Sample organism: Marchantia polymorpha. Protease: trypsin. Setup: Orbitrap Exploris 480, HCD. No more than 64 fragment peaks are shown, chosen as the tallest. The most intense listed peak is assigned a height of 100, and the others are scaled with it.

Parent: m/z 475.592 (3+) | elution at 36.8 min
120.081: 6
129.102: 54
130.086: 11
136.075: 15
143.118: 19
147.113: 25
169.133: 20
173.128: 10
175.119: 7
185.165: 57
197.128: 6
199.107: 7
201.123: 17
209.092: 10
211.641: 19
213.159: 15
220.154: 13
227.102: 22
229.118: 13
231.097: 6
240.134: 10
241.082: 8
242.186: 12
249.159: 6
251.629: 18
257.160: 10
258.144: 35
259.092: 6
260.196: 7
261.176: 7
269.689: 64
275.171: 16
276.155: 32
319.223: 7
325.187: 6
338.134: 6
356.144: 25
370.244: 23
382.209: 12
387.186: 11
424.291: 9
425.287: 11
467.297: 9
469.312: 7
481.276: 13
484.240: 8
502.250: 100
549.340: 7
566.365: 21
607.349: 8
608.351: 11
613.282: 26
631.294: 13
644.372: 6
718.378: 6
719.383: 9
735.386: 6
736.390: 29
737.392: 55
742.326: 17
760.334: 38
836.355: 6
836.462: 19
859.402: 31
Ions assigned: 147.113 -> y1; 276.155 -> y2; 502.250 -> y4; 251.629 -> y4(2+); 631.294 -> y5; 760.334 -> y6; 859.402 -> y7; 242.186 -> b2; 370.244 -> b3; 467.297 -> b4; 566.365 -> b5; 129.102 -> y1-H2O; 130.086 -> y1-NH3; 258.144 -> y2-H2O; 387.186 -> y3-H2O; 484.240 -> y4-H2O; 613.282 -> y5-H2O; 742.326 -> y6-H2O; 549.340 -> b5-NH3; 275.171 -> b5-NH3(2+); 325.187 -> int(QPV); 338.134 -> int(EEP-H2O); 356.144 -> int(EEP)
Ranking:
  LKQPVVEEPEEK	99%
Elemental formula: C63H105N15O22; Bonds covered: 9 of 11; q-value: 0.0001; Protein match: Uncharacterized protein (AXG93_723s1190, A0A176VCH2); Location: 193-204; Protein's organism: Marchantia polymorpha; Observed mass: 1423.754 Da; Residues the ladder does not order: L1-K2, P9-E10